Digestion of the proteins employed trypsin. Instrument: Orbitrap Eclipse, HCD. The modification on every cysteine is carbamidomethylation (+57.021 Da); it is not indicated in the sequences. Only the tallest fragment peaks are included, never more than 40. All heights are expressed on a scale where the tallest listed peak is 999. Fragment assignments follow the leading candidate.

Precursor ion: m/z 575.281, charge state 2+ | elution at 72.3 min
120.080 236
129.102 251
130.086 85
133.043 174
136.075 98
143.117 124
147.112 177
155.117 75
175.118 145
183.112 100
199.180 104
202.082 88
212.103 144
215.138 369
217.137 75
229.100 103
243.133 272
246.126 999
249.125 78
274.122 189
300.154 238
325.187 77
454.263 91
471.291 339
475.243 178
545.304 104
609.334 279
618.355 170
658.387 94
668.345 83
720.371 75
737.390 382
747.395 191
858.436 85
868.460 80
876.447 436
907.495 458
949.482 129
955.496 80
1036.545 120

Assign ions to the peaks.
120.080 (immonium F), 129.102 (y1-H2O+), 130.086 (y1-NH3+), 133.043 (a1+), 147.112 (y1+), 212.103 (int PN), 246.126 (a2+), 274.122 (b2+), 325.187 (int PNL), 454.263 (y4-NH3+), 471.291 (y4+), 618.355 (y5+), 747.395 (y6+), 858.436 (y7-H2O+), 876.447 (y7+)

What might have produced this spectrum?
* CLEEFPNLK [99%]
Likely co-fragmented peptide: LEGLQGYTLR, 2+, precursor 575.32. Ions: 175.118 (y1+), 243.133 (b2+), 300.154 (b3+), 609.334 (y5+), 737.390 (y6+), 907.495 (y8+)